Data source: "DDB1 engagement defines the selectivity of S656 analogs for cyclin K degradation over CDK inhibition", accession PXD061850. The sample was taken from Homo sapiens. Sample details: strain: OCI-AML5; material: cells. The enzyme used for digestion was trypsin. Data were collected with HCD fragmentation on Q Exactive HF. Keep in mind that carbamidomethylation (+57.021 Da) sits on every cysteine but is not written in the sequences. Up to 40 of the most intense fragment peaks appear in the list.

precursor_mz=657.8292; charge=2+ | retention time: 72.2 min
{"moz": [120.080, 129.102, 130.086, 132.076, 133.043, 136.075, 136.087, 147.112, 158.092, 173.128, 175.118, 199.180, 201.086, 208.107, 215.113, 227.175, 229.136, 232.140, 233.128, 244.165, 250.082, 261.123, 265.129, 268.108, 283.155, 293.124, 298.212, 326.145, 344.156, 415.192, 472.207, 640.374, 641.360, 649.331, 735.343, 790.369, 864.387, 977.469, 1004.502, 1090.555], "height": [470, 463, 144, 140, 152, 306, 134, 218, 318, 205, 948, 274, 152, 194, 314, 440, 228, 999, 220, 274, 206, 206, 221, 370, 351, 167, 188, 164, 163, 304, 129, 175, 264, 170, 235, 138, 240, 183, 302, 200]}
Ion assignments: no ion series assigned
Suggested sequence: no peptide assigned
Measured neutral mass: 1313.644 Da